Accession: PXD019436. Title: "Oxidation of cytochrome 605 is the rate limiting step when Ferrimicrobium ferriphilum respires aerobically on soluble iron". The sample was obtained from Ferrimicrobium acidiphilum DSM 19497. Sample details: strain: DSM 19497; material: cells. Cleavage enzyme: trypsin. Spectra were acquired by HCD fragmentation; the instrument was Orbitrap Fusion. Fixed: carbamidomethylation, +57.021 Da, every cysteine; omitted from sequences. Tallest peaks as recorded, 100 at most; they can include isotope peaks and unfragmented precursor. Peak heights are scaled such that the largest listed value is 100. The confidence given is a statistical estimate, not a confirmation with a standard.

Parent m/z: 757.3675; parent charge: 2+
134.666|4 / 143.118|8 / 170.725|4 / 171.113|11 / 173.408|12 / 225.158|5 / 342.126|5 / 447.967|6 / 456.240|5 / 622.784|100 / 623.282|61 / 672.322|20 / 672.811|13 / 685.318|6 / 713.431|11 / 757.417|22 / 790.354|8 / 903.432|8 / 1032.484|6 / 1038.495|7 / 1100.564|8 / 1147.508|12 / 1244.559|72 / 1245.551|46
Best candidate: GIVPDELNEDWAR, probability 0.99
Modified residues: none
Molecular formula: C66H100N18O23
Theoretical neutral mass: 1512.7209 Da
Precursor mass error: -0.3 ppm
Bond coverage: 6 of 12
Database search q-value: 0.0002
Measured neutral mass: 1512.720 Da
Residues the ladder does not order: G1-I2, N8-R13
Fragment matches: a(2) 143.118, b(2) 171.113, y(10)^2 622.784, y(10)^2 isotope 623.282, y(11)^2 672.322, y(6) 790.354, y(7) 903.432, y(8) 1032.484, y(9) 1147.508, y(10) 1244.559